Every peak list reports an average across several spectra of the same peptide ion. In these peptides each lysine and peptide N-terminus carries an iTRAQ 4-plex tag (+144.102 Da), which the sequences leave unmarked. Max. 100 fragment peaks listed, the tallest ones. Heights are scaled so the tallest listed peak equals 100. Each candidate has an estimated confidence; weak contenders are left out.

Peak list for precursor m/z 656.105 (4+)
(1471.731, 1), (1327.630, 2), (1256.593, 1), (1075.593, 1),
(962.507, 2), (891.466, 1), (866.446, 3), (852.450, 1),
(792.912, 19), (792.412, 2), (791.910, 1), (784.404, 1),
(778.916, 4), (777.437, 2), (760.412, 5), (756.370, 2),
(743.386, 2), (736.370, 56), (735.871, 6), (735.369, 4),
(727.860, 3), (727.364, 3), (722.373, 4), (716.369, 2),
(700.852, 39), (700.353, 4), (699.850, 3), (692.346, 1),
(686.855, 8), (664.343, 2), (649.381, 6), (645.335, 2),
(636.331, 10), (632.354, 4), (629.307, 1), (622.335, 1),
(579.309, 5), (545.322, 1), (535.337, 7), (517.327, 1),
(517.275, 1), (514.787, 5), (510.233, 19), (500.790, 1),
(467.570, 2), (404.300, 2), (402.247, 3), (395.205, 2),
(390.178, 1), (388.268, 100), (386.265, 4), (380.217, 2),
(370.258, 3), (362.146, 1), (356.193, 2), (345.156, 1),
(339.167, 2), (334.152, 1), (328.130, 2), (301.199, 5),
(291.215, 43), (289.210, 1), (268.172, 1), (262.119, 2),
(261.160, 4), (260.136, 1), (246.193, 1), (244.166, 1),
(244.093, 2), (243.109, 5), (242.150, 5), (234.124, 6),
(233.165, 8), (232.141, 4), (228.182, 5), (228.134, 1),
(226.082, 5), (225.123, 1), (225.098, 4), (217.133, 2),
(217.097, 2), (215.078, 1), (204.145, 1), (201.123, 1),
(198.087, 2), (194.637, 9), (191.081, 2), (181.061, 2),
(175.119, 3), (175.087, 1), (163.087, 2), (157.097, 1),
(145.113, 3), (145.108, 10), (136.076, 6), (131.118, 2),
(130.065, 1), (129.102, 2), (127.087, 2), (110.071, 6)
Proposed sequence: SYDFVKENEALFLQNFPK - 99%
Matched intensity: 76%
Bond coverage: 16 of 17
Labelled peaks: Imm-Y (136.08) | whole tag (145.11) | y2++ (194.64) | a1+ (204.15) | EN-H2O internal (226.08) | b1+ (232.14) | LF-CO internal (233.17) | NF-CO internal (234.12) | LQ internal (242.15) | QN internal (243.11) | EN internal (244.09) | LF internal (261.16) | NF internal (262.12) | y3++ (268.17) | y1+ (291.22) | LQN internal (356.19) | y2-H2O+ (370.26) | y2+ (388.27) | QNF internal (390.18) | b2+ (395.21) | KE internal (402.25) | b3+ (510.23) | b6++ (514.79) | y3-H2O+ (517.33) | y3+ (535.34) | b7++ (579.31) | y4-NH3+ (632.35) | b8++ (636.33) | KENE internal (645.34) | y4+ (649.38) | b9++ (700.85) | b10-H2O++ (727.36) | b10-NH3++ (727.86) | b10++ (736.37) | b5+ (756.37) | y5-NH3+ (760.41) | y5+ (777.44) | b11-NH3++ (784.40) | b11++ (792.91) | b12++ (866.45) | b10+ (1471.73)

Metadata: The sample was taken from Plasmodium falciparum. Fragmented by HCD.